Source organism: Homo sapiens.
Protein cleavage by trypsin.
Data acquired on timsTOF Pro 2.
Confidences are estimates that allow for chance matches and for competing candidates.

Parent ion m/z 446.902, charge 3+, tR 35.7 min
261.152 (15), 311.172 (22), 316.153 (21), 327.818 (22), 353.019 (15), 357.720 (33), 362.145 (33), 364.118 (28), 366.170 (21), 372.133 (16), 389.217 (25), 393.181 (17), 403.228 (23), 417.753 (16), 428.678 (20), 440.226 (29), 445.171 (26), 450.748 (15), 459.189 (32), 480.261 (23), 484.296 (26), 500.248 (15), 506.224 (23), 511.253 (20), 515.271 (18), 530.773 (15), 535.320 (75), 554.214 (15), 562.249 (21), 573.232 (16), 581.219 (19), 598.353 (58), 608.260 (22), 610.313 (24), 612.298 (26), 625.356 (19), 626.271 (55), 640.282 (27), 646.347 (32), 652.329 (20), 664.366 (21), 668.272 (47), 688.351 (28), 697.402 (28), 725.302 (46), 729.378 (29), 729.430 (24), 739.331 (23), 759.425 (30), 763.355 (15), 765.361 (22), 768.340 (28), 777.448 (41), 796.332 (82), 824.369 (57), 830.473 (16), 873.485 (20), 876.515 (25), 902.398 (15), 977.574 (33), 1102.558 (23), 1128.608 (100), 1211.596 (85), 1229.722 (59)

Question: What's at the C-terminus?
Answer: K, that is, lysine.

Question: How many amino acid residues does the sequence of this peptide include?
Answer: A total of 11 residues.

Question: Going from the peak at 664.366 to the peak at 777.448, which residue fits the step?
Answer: The gap comes to 113.082. The residue that fits is leucine or isoleucine (L/I), residue mass 113.084.

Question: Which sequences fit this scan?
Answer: VDM[Oxidation]TVIEPYKK (near certain)

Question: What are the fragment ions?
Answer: [(535.320, "y4"), (664.366, "y5 +E"), (777.448, "y6 +I"), (876.515, "y7 +V"), (977.574, "y8 +T"), (362.145, "b3 +VDM[Oxidation]"), (562.249, "b5 +TV"), (646.347, "y5-H2O"), (759.425, "y6-H2O"), (445.171, "b4-H2O")]

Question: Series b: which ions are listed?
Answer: b3 and b5.